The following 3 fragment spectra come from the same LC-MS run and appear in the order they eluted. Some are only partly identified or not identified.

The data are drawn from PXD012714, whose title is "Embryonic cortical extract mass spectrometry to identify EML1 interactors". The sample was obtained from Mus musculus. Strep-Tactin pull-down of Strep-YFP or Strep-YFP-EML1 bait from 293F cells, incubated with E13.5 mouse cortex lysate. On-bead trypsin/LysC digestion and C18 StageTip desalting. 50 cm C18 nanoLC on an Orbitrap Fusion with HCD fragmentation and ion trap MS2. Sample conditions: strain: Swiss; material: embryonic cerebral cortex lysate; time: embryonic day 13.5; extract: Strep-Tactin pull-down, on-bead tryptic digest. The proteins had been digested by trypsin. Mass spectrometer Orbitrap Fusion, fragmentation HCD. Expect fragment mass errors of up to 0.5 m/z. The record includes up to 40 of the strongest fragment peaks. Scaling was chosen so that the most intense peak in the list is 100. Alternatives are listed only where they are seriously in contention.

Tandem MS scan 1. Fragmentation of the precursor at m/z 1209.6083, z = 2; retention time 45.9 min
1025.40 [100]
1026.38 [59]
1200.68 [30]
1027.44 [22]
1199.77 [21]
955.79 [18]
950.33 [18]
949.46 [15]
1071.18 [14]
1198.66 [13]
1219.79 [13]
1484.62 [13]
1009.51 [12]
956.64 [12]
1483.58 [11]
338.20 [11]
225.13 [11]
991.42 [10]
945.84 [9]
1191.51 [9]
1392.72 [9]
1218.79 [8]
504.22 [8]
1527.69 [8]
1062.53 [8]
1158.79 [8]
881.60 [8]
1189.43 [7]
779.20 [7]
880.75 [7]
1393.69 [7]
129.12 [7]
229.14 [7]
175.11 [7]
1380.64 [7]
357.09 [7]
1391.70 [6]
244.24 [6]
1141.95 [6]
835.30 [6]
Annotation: no assignments
Possible identities: unassigned

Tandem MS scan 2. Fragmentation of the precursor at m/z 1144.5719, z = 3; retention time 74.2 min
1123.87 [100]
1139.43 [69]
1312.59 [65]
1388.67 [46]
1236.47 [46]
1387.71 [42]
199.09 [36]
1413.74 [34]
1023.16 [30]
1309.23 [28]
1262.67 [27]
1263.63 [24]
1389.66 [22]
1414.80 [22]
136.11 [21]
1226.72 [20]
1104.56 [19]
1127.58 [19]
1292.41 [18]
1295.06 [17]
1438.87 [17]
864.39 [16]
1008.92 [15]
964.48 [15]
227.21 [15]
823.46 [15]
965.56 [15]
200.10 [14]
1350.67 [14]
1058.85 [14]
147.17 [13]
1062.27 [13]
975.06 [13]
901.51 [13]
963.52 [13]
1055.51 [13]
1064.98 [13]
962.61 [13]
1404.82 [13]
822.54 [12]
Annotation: no assignments
Possible identities: unidentified

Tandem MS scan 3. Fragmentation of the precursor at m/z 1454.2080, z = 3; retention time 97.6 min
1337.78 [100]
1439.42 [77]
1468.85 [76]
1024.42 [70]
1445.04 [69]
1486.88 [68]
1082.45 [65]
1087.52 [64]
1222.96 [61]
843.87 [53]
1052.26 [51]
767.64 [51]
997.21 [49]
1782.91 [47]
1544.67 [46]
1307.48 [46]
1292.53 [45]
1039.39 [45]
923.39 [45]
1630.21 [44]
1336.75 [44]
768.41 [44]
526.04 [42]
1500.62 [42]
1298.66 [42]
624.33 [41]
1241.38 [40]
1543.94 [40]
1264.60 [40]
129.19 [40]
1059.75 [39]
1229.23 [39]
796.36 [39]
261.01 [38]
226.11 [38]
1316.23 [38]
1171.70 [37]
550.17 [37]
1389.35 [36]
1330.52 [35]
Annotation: no assignments
Possible identities: unidentified